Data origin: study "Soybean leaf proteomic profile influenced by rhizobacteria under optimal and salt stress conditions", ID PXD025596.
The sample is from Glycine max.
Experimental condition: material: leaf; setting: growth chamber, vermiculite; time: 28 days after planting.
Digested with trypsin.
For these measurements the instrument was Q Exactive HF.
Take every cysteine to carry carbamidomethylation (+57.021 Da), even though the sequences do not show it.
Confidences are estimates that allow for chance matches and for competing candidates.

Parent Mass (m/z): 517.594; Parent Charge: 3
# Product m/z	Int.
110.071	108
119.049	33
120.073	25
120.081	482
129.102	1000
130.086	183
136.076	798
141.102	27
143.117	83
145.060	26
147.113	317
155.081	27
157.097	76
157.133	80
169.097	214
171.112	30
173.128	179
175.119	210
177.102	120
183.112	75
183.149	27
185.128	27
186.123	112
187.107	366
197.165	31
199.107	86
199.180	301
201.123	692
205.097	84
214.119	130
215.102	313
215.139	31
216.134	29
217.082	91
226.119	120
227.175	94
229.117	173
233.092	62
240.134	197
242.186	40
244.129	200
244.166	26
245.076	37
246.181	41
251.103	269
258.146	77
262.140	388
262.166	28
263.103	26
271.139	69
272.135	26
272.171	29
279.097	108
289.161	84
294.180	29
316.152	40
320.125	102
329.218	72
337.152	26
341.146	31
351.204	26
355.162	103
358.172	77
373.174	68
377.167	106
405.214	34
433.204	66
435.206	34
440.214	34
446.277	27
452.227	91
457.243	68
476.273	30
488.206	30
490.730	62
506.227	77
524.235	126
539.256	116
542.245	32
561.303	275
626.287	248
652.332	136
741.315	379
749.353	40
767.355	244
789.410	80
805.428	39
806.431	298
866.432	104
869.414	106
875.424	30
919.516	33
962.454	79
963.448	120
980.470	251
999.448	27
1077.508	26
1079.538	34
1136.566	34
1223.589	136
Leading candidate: VDISGVNVDKFDDK
Certainty: confident, 99%
PTMs: none | Chemical formula: C67H107N17O25 | Monoisotopic mass: 1549.7624 Da | Share of listed intensity explained: 42% | Bond coverage: 12 of 13 | Organism: Glycine max
Peak labels:
147.113  y1
262.140  y2
377.167  y3
524.235  y4
652.332  y5
767.355  y6
866.432  y7
980.470  y8
1079.538  y9
1136.566  y10
1223.589  y11
215.102  b2
129.102  y1-H2O
130.086  y1-NH3
244.129  y2-H2O
506.227  y4-H2O
749.353  y6-H2O
962.454  y8-H2O
963.448  y8-NH3
187.107  a2
240.134  ISG-H2O internal
258.146  ISG internal
271.139  GVN internal
316.152  DIS internal
358.172  SGVN internal
373.174  DISG internal
457.243  NVDK internal
120.081  imm F